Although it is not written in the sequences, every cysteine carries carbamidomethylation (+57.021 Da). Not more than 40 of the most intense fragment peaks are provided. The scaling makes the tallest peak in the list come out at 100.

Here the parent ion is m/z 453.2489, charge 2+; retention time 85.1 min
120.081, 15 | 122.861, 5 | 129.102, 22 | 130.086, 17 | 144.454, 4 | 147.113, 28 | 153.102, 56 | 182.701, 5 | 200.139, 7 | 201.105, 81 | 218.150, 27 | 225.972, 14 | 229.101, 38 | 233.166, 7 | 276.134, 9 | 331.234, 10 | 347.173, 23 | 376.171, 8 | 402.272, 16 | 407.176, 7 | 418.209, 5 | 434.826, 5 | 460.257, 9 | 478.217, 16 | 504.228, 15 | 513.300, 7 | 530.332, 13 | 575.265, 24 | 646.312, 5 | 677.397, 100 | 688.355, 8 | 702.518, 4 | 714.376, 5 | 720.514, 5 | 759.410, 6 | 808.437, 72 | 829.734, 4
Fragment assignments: imm(F) = 120.081 | y1-H2O = 129.102 | y1-NH3 = 130.086 | y1 = 147.113 | y2-H2O = 200.139 | a2 = 201.105 | y2 = 218.150 | b2 = 229.101 | internal FQ = 276.134 | y3 = 331.234 | internal FQA = 347.173 | b3 = 376.171 | y4 = 402.272 | internal MFQ = 407.176 | internal FQAI = 460.257 | b4 = 504.228 | y5-NH3 = 513.300 | y5 = 530.332 | b5 = 575.265 | y6 = 677.397 | b6 = 688.355 | y7 = 808.437
Hits:
- PMFQAIAK (almost certain, 99%)
Formula: C42H68N10O10S; Precursor mass error: -0.9 ppm; Backbone bonds with an ion: 7 of 7; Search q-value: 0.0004; Precursor neutral mass: 904.483 Da

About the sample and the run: Species of origin: Scophthalmus maximus. Sample conditions: material: liver lipid droplets; time: 48 hours post-injection; treatment: PBS injection (control). Proteolytic enzyme: trypsin. Spectra were recorded on Q Exactive HF using HCD fragmentation.